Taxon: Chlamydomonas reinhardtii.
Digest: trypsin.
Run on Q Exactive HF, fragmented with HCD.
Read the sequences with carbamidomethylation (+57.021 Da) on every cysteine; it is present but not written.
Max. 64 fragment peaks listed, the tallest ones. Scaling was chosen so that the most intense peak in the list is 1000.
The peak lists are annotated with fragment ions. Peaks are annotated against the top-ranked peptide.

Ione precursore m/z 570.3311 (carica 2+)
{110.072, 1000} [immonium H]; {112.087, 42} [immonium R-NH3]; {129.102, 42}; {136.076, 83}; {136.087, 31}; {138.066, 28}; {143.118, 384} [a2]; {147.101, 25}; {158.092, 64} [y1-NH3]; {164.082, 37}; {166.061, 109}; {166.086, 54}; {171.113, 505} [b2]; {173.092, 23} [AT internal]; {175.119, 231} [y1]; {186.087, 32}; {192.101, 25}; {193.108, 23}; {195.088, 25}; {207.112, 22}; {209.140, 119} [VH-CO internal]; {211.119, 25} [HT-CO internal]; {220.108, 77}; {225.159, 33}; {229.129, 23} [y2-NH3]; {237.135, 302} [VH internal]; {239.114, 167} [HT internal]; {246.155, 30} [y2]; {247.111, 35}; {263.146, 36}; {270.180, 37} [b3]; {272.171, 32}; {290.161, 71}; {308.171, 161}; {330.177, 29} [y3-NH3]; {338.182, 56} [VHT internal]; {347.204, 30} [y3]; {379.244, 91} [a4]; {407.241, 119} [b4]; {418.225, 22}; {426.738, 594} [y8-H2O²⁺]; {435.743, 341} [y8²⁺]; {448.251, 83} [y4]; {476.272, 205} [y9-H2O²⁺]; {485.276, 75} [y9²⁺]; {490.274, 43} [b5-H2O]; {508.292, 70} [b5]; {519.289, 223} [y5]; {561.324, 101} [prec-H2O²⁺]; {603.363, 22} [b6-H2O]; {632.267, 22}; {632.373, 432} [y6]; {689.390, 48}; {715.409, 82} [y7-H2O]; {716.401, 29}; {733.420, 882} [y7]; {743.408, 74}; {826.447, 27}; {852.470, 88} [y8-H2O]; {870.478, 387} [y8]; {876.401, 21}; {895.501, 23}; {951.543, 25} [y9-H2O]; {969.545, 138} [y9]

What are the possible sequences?
#1 AVVHTLATTAR (0.99)

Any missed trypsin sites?
Zero missed sites.